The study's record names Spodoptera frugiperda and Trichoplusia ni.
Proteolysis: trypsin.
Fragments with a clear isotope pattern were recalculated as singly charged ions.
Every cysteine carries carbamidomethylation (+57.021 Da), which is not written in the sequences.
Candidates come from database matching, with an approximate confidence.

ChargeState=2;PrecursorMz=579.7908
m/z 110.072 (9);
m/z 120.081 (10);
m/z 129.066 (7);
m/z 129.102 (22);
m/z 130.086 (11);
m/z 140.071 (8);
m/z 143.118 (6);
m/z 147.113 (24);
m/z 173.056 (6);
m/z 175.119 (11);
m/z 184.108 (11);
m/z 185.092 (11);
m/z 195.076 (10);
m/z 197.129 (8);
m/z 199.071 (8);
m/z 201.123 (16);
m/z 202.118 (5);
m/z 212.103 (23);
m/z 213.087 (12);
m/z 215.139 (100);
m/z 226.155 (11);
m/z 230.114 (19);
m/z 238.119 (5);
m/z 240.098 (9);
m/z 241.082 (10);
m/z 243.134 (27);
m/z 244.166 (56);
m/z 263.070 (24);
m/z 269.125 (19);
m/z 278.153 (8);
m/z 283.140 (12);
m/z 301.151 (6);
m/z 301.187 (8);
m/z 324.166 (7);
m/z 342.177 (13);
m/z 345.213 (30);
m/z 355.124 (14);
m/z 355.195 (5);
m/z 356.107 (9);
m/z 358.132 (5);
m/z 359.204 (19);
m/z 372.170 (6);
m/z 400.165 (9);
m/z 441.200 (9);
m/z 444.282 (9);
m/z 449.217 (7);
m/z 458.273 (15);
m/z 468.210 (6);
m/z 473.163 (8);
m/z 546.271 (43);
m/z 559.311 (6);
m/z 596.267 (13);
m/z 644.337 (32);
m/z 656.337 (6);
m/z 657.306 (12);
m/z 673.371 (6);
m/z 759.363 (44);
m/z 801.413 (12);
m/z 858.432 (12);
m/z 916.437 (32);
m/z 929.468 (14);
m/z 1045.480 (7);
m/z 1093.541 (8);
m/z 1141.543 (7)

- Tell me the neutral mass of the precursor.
  Evaluating 2 × (m/z − 1.00728) gives 1157.567 Da.

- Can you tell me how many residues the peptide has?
  Length: 11 residues.

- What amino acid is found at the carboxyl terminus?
  That is arginine (R).

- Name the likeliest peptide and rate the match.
  1. QTAVN[+0.9840]GEVPSR (prob. 99%)

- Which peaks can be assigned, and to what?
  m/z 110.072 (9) [?];
m/z 120.081 (10) [?];
m/z 129.066 (7) [?];
m/z 129.102 (22) [?];
m/z 130.086 (11) [?];
m/z 140.071 (8) [?];
m/z 143.118 (6) [?];
m/z 147.113 (24) [?];
m/z 173.056 (6) [?];
m/z 175.119 (11) [y1];
m/z 184.108 (11) [?];
m/z 185.092 (11) [?];
m/z 195.076 (10) [?];
m/z 197.129 (8) [?];
m/z 199.071 (8) [?];
m/z 201.123 (16) [?];
m/z 202.118 (5) [a2];
m/z 212.103 (23) [b2-H2O];
m/z 213.087 (12) [b2-NH3];
m/z 215.139 (100) [?];
m/z 226.155 (11) [?];
m/z 230.114 (19) [b2];
m/z 238.119 (5) [?];
m/z 240.098 (9) [?];
m/z 241.082 (10) [?];
m/z 243.134 (27) [?];
m/z 244.166 (56) [?];
m/z 263.070 (24) [?];
m/z 269.125 (19) [?];
m/z 278.153 (8) [?];
m/z 283.140 (12) [b3-H2O];
m/z 301.151 (6) [b3];
m/z 301.187 (8) [?];
m/z 324.166 (7) [?];
m/z 342.177 (13) [y3-NH3];
m/z 345.213 (30) [?];
m/z 355.124 (14) [?];
m/z 355.195 (5) [?];
m/z 356.107 (9) [?];
m/z 358.132 (5) [?];
m/z 359.204 (19) [y3];
m/z 372.170 (6) [?];
m/z 400.165 (9) [?];
m/z 441.200 (9) [?];
m/z 444.282 (9) [?];
m/z 449.217 (7) [?];
m/z 458.273 (15) [y4];
m/z 468.210 (6) [?];
m/z 473.163 (8) [?];
m/z 546.271 (43) [?];
m/z 559.311 (6) [?];
m/z 596.267 (13) [?];
m/z 644.337 (32) [y6];
m/z 656.337 (6) [?];
m/z 657.306 (12) [?];
m/z 673.371 (6) [?];
m/z 759.363 (44) [y7];
m/z 801.413 (12) [?];
m/z 858.432 (12) [y8];
m/z 916.437 (32) [?];
m/z 929.468 (14) [y9];
m/z 1045.480 (7) [?];
m/z 1093.541 (8) [?];
m/z 1141.543 (7) [?]

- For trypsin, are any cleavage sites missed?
  Missed sites: 0.

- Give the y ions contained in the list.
  y1, y3, y4, y6, y7, y8 and y9.

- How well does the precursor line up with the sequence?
  The error is -0.5 ppm relative to the theoretical m/z of 579.7911.